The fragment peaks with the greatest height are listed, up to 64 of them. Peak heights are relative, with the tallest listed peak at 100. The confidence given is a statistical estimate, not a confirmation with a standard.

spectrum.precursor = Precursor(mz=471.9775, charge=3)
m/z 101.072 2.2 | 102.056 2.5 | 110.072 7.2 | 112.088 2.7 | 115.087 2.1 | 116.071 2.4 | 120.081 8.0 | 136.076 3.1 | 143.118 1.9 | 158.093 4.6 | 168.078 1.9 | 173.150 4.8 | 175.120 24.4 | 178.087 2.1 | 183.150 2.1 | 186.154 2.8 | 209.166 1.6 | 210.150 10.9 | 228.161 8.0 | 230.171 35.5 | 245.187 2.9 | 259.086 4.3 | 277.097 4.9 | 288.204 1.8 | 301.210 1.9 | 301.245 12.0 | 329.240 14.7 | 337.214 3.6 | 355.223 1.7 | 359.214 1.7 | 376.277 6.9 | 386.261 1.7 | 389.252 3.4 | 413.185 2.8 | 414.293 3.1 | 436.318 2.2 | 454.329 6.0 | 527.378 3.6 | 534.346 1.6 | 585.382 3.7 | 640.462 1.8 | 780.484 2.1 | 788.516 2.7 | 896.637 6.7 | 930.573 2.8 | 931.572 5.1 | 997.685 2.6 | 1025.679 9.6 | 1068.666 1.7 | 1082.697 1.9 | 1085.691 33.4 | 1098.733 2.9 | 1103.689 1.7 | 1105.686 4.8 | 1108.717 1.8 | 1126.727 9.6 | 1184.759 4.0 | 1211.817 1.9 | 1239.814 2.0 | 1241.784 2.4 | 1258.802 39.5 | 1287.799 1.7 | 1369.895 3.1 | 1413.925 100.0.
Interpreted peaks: 175.120 [y(1)], 288.204 [y(2)], 389.252 [y(3)], 1085.691 [y(7)], 329.240 [b(1)], 896.637 [b(4)], 1025.679 [b(5)], 1126.727 [b(6)], 1239.814 [b(7)], 158.093 [y(1)-NH3], 1068.666 [y(7)-NH3], 534.346 [y(7)-H2O²⁺], 1108.717 [b(6)-H2O], 301.245 [a(1)], 997.685 [a(5)], 1098.733 [a(6)], 1211.817 [a(7)], 1413.925 [p], 102.056 [imm E], 112.088 [imm R-NH3], 230.171 [intact tag]
Interpretation: (tmt)-VPLK(tmt)ETIR
Probability correct: 98%
Lower-ranked matches: none found
Modified residues: a TMT 6/10/11-plex tag on the N-terminus and a TMT 6/10/11-plex tag on K4 | Formula: C59[13C]8H118N14[15N]2O16 | Calculated monoisotopic mass: 1412.9121 Da | Precursor error: -1.0 ppm | Matched intensity: 60% | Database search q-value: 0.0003 | Source protein: ATP synthase subunit beta (atpD, Q0K5M7) | Observed mass: 1412.911 Da | Cleavage: one end was not made by the enzyme

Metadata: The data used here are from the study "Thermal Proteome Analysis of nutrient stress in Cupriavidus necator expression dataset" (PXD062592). Source species: Cupriavidus necator H16. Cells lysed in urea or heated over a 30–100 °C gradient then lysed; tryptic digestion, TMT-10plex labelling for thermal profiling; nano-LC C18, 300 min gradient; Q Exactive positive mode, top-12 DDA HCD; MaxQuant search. Recorded for this sample: strain: H16; material: cells. Proteins were proteolysed with trypsin. The instrument in this experiment was Q Exactive. Processing: isotope clusters collapsed and converted to charge 1; other peaks left as measured.